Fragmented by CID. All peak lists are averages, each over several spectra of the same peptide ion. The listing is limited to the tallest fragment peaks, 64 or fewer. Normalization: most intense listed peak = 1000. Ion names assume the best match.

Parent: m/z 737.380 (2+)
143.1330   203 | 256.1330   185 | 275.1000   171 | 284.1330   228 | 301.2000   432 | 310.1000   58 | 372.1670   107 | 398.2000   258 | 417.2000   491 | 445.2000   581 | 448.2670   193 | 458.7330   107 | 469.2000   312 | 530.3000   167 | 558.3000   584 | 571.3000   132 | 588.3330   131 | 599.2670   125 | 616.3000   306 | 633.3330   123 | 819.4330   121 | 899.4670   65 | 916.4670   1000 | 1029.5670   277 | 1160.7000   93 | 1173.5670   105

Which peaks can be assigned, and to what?
448.27 y4, 633.33 y6, 819.43 y7, 916.47 y8, 458.73 y8^2, 1029.57 y9, 275.10 b2, 445.20 b4, 558.30 b5, 1173.57 b10, 616.30 y6-NH3, 899.47 y8-NH3, 530.30 a5, 372.17 int(WNA)

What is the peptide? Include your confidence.
Q[-17.0265]YGIIPWNAFPGK
Certainty: 99%

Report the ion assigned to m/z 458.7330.
The ion observed at m/z 458.7330 is y8^2. It represents the last 8 residues (PWNAFPGK), charge 2+.

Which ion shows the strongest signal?
The ion at m/z 916.4670 is y8, corresponding to the last 8 residues (PWNAFPGK), charge 1+.

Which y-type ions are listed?
y4, y6, y7, y8 and y9.

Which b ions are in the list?
b2, b4, b5 and b10.